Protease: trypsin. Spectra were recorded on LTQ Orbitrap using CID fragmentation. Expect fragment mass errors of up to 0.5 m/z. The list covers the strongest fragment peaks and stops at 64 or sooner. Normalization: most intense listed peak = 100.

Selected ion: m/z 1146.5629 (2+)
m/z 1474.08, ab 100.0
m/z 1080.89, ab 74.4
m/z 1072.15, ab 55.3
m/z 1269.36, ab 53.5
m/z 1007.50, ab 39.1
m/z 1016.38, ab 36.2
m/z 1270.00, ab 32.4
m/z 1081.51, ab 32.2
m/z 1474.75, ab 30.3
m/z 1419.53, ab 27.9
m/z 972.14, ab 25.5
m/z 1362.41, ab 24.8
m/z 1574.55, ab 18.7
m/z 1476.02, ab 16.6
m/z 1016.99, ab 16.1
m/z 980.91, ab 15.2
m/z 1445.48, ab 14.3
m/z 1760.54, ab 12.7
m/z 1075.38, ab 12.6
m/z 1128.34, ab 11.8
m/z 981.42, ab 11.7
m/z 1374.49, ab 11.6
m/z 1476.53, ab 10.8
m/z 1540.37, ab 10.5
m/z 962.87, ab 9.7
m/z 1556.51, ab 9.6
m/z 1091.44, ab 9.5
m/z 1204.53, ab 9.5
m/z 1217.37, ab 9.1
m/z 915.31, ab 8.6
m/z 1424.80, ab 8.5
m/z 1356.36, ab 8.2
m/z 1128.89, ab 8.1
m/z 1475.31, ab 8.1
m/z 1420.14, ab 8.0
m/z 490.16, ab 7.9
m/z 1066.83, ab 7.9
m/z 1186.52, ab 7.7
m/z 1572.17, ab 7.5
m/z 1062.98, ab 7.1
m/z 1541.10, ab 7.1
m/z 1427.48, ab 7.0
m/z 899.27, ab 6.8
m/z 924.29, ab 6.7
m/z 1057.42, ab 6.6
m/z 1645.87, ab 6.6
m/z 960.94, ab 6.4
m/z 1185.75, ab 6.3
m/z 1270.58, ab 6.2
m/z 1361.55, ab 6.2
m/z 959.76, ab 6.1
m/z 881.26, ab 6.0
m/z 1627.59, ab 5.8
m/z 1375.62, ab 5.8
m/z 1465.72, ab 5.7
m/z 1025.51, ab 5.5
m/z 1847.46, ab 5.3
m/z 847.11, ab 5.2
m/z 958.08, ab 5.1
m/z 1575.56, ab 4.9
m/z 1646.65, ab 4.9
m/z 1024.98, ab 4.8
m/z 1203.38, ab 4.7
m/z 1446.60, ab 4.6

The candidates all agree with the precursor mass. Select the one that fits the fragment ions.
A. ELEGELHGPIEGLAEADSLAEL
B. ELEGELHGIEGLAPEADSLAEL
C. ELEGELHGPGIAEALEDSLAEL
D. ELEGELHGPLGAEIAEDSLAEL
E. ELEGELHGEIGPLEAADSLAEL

(A)

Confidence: near certain, 99%
Assignments: b21 2+ = 1080.89, b20-H2O 2+ = 1007.50, b20 2+ or y20-H2O 2+ = 1016.38, b15 = 1574.55, b19 2+ = 980.91, b14 = 1445.48, b17 = 1760.54, b10 = 1075.38, b13 = 1374.49, b15-H2O = 1556.51, b11 = 1204.53, y12 = 1217.37, b13-H2O = 1356.36, b11-H2O = 1186.52, b18 2+ = 924.29, b10-H2O = 1057.42, b16 = 1645.87, y19 2+ = 960.94, b16-H2O = 1627.59, b13 isotope = 1375.62, y20 2+ = 1025.51, b15 isotope = 1575.56, b14 isotope = 1446.60